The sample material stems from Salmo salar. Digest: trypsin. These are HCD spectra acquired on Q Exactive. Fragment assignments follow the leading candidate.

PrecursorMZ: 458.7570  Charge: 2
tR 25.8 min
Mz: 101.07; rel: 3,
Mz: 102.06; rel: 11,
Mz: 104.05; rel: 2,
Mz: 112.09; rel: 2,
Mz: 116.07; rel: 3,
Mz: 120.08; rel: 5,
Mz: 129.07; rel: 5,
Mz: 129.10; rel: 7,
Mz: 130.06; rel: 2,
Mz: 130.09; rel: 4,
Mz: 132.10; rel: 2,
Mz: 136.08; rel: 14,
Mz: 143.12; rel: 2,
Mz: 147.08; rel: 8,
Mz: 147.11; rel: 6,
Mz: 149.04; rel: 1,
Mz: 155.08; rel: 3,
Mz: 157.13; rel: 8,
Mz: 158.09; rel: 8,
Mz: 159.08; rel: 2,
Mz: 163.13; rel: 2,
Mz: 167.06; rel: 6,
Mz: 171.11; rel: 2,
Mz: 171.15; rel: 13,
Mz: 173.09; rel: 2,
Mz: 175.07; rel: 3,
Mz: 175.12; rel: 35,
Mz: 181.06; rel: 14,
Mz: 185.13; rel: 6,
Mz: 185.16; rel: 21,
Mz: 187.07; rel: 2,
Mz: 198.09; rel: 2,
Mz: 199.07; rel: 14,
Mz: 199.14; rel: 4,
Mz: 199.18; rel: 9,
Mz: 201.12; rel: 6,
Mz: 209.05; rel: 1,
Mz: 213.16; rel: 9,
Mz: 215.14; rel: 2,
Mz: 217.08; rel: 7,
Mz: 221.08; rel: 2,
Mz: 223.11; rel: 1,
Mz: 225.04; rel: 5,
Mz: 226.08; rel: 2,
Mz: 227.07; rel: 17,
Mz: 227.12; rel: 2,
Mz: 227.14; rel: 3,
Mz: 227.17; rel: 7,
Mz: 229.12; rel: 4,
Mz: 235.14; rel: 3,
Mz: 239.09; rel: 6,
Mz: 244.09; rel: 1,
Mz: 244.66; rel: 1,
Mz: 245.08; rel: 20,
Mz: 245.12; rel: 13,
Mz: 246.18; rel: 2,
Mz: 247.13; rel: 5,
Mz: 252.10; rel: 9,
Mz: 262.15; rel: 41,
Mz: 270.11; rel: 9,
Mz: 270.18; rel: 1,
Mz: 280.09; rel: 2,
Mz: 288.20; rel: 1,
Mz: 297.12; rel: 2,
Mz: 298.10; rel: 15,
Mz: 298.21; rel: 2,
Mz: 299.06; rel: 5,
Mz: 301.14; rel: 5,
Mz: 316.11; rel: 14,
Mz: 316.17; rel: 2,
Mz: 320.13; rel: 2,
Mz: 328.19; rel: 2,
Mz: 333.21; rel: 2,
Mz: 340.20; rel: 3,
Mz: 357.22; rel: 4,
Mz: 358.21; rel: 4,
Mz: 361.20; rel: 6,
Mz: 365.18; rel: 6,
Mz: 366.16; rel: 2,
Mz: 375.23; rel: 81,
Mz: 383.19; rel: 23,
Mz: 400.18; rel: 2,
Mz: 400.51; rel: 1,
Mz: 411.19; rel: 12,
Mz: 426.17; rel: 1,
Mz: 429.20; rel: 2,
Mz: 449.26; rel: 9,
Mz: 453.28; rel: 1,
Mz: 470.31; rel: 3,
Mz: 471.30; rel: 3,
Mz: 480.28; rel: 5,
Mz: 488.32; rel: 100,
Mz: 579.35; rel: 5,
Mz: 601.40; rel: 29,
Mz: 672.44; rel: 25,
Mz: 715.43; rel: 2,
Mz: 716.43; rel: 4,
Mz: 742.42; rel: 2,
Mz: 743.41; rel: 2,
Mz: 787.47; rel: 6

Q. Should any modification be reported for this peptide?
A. Affirmative: deamidation on Q1.

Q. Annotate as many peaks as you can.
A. [(175.12, "y1"), (262.15, "y2"), (375.23, "y3"), (488.32, "y4"), (244.66, "y4++"), (601.40, "y5"), (672.44, "y6"), (787.47, "y7"), (245.08, "b2"), (316.11, "b3"), (429.20, "b4"), (158.09, "y1-NH3"), (245.12, "y2-NH3"), (357.22, "y3-H2O"), (358.21, "y3-NH3"), (470.31, "y4-H2O"), (471.30, "y4-NH3"), (227.07, "b2-H2O"), (298.10, "b3-H2O"), (411.19, "b4-H2O"), (102.06, "a1"), (217.08, "a2"), (157.13, "AL-CO internal"), (159.08, "DA-CO internal"), (185.13, "AL internal"), (187.07, "DA internal"), (199.18, "LL-CO internal"), (201.12, "LS internal"), (227.17, "LL internal"), (298.21, "ALL internal"), (112.09, "imm R-NH3")]

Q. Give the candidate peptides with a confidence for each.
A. Q[Deamidated]DALLLSR (confident)

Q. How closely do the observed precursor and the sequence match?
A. Expected m/z 458.7585; deviation -3.4 ppm.

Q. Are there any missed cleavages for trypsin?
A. Missed cleavages: none.

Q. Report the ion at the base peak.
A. At m/z 488.32: y4, corresponding to the last 4 residues (LLSR), charge 1+.

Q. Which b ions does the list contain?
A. b2, b3 and b4.